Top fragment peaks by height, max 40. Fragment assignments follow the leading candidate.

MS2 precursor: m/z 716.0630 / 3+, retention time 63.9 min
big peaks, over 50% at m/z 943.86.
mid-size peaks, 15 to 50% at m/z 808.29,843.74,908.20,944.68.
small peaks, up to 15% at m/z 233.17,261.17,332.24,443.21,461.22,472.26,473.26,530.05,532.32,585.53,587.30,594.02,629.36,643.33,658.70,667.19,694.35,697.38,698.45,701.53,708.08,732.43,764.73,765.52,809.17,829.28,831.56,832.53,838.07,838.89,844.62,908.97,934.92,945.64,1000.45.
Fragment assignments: y17++ at 943.86 | y14++ at 808.29 | y15++ at 843.74 | y16++ at 908.20 | y4 at 472.26 | y11++ at 658.70 | y13++ at 764.73 | y12++ at 708.08 | b2 at 261.17 | a2 at 233.17 | y9++ at 530.05 | y10++ at 594.02 | y4 isotope at 473.26 | b15++ at 838.07 | b3 at 332.24 | b5 at 532.32 | y6-H2O at 697.38 | b4 at 461.22 | b4-H2O at 443.21 | b8 at 831.56 | y5 at 587.30 | b7 at 732.43
Peptide call: FLAEASLVEQPFVKDPEVK
ID confidence: 99%
Mods: none | Molecular formula: C100H156N22O30 | Monoisotopic mass: 2145.1358 Da | Explained intensity: 75% | Residues whose order the peaks leave open: F1-L2, P11-K14, P16-K19

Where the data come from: The enzyme used for digestion was trypsin. Fragmentation by CID; spectra measured on Orbitrap Fusion. Low-resolution MS/MS; allow 0.5 m/z on fragment masses.